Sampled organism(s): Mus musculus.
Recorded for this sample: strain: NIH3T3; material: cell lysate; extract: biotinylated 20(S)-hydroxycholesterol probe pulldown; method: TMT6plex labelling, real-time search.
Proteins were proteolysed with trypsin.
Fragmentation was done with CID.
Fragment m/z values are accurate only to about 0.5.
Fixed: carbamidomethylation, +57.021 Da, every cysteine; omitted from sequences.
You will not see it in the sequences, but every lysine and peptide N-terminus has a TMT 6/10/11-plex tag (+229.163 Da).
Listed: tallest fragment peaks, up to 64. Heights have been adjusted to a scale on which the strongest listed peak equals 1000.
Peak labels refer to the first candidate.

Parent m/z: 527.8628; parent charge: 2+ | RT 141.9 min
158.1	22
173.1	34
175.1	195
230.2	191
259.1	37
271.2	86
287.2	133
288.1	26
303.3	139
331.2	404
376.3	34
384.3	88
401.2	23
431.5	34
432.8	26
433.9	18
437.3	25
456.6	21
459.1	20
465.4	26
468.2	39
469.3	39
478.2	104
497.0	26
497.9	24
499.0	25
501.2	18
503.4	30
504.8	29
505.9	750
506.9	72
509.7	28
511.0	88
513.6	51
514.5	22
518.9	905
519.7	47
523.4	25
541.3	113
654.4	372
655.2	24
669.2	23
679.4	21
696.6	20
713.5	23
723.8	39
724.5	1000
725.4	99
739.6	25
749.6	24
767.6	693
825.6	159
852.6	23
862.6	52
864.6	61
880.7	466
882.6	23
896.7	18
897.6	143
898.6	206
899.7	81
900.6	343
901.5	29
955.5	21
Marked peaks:
175.1 → y(1)
401.2 → y(3)
724.5 → y(6)
331.2 → b(1)
541.3 → b(3)
654.4 → b(4)
767.6 → b(5)
880.7 → b(6)
158.1 → y(1)-NH3
271.2 → y(2)-NH3
384.3 → y(3)-NH3
523.4 → b(3)-H2O
749.6 → b(5)-H2O
862.6 → b(6)-H2O
303.3 → a(1)
739.6 → a(5)
852.6 → a(6)
518.9 → parent-H2O^2
655.2 → b(4) M+1
725.4 → y(6) M+1
Best hit: TPILLLR (prob. 95%)
Modifications: only the fixed ones | Precursor mass error: -0.2 ppm | Bond coverage: 5 of 6 | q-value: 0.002 | Source protein: Protein-lysine 6-oxidase (Lox, P28301) | Species: Mus musculus | Measured neutral mass: 1053.711 Da